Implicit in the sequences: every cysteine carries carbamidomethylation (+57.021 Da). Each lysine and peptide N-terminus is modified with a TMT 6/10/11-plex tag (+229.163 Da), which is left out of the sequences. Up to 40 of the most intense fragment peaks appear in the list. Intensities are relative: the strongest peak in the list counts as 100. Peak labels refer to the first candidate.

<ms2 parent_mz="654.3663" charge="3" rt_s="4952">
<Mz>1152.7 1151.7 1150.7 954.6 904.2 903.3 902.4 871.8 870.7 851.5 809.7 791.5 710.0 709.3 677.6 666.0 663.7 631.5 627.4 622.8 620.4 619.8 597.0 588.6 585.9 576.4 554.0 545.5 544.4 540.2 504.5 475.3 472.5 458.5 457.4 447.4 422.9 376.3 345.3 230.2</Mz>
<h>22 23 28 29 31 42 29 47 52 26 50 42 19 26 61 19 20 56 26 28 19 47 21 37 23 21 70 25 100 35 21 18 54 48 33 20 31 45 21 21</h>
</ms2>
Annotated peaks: 376.3: y1, 447.4: y2, 504.5: b5++, 544.4: y3, 545.5: y3 13C, 585.9: b6++, 631.5: y4, 666.0: b7++, 709.3: b8++, 791.5: y5, 954.6: y6
Putative IDs:
* KSM(ox)SVYCSPAK, 0.99
Molecular formula: C77[13C]12H148N17[15N]3O24S2 | Monoisotopic mass: 1960.0730 Da | Species: Mus musculus | Observed mass: 1960.077 Da | Order taken from the database: K1-V5

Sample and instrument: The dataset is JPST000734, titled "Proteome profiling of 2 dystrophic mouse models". Taxonomy: Mus musculus. Recorded for this sample: strain: C57BL/6 background; material: tibialis anterior muscle; health: mixed: healthy and Duchenne muscular dystrophy models; time: 16 weeks of age; multiplexed genotypes: wild type, mdx, mdx52 (3 mice each). The protease used was trypsin. Which instrument and fragmentation? Q Exactive and CID. Low-resolution MS/MS; allow 0.5 m/z on fragment masses.